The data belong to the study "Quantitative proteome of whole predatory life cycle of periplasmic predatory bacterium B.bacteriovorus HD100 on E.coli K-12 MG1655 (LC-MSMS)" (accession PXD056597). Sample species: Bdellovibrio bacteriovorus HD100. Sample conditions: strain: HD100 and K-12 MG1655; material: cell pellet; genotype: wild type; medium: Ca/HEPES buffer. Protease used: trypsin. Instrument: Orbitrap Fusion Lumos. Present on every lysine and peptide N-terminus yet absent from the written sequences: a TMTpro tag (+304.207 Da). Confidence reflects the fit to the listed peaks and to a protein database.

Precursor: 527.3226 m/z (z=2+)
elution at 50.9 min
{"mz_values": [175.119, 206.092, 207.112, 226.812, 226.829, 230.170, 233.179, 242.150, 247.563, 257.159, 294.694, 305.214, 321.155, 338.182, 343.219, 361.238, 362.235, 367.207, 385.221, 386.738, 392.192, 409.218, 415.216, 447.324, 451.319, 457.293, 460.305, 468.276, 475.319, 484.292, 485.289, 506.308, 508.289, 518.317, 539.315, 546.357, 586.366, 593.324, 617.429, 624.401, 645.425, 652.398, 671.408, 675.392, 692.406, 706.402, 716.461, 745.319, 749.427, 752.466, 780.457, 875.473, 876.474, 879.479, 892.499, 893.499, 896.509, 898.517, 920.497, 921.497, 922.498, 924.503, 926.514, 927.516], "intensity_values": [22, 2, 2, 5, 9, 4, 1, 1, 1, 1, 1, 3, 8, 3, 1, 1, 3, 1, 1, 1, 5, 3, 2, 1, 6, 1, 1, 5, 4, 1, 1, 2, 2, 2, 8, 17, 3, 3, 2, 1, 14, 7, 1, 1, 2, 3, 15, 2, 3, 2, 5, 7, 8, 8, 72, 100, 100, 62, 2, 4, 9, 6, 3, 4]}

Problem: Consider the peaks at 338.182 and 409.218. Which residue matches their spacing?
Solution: The residue matching the gap of 71.036 is alanine (A), residue mass 71.037.

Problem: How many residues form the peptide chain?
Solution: 7 residues.

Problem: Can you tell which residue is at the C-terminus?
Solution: It is arginine (R).

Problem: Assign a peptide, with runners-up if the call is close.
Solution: GLAVAYR (prob. 99%)

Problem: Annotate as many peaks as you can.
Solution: y1 at 175.12; b3 at 546.36; b5 at 716.46; b4 at 645.43; y2-17 at 321.16; y3-17 at 392.19; b2 at 475.32; whole tag at 305.21; y3 at 409.22; y2 at 338.18; b1 at 362.24; y4 at 508.29; precursor-18^2 at 518.32; y6 at 692.41; a4 at 617.43; a2 at 447.32

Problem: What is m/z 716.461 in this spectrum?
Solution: Assignment for m/z 716.461: b5, i.e. the first 5 residues (GLAVA), charge 1+.